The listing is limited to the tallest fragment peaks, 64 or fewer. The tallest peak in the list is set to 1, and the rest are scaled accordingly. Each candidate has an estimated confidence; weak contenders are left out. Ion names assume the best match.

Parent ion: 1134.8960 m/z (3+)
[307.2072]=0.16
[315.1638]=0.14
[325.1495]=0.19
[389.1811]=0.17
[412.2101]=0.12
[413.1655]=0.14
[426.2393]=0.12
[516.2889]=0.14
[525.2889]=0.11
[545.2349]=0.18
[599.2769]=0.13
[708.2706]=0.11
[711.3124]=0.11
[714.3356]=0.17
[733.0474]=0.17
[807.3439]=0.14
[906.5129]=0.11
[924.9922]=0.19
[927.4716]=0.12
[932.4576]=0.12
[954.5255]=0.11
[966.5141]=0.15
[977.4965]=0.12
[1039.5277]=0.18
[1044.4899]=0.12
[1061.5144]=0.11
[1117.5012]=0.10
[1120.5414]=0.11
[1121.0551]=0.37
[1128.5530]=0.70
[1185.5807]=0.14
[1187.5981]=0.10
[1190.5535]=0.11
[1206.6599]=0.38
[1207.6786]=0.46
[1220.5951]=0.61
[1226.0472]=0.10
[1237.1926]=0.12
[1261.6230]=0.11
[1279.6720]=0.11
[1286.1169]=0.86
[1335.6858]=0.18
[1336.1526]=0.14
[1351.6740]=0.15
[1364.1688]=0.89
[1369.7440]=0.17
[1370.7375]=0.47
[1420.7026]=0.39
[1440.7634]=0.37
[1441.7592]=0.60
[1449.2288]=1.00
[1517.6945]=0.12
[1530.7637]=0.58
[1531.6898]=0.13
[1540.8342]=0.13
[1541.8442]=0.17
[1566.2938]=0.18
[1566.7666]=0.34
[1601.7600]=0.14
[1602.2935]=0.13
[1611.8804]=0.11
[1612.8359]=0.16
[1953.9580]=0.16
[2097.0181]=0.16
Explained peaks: 924.9922 y15 2+ | 1039.5277 y18 2+ | 1121.0551 y19 2+ | 1220.5951 y21 2+ | 1286.1169 y22 2+ | 1335.6858 y23 2+ | 1364.1688 y24 2+ | 1420.7026 y25 2+ | 1449.2288 y26 2+ | 1530.7637 y27 2+ | 1566.2938 y28 2+ | 325.1495 b4-NH3 | 545.2349 b6-NH3 | 1128.5530 precursor-H2O 3+
Best match: QAAAYGLGVMAQYGGDNYRPFC[Carbamidomethyl]TEALPLLVR isolated at M+1 (prob. 85%) / something else (prob. 15%)
Molecular formula: C152H233N41O44S2 | Bonds covered: 11 of 30 | Protein match: Importin-5 (IPO5, O00410) | Position in protein: 923-953 | Measured neutral mass: 3401.666 Da (M+1 peak)

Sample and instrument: The material is from Homo sapiens. Sample conditions: strain: HCA2-hTert; material: primary fibroblasts; genotype: ATG7 knockout; treatment: heavy SILAC labeling (13C6 Arg, 13C6 Lys); time: 6 days of labeling; medium: SILAC MEM with 15% dialyzed FBS; setting: confluent quiescent culture. The sample was digested using trypsin. The technique used to fragment the peptides was HCD.